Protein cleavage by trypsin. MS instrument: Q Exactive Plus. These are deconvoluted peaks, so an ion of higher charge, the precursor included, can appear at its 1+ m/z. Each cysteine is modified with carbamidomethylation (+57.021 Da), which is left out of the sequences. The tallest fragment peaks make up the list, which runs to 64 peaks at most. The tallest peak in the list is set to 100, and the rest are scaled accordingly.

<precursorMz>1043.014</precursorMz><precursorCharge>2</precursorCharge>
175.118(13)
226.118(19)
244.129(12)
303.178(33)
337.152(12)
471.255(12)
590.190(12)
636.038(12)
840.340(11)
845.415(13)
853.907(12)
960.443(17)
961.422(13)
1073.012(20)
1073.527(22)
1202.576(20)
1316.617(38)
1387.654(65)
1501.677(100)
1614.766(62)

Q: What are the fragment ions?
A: y1 = 175.118; b3-H2O = 226.118; b3 = 244.129; y2 = 303.178; b5 = 471.255; y7 = 845.415; y8 = 960.443; y9 = 1073.527; y11 = 1316.617; y12 = 1387.654; y13 = 1501.677; y14 = 1614.766

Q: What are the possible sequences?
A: VGSVQLNADQLDDEQAVQR
Assignment confidence: confident, 99%

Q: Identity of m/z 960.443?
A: At m/z 960.443: y8, corresponding to the last 8 residues (DDEQAVQR), charge 1+.

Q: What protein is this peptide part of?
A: Uncharacterized protein (ALP65_01379, A0A0A8RCE5), residues 82 to 100 (other genes whose proteins hold it: 2).

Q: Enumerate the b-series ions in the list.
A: b3 and b5.

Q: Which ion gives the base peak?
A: The peak at m/z 1501.677 is the ion y13, which here means the last 13 residues (NADQLDDEQAVQR), charge 1+.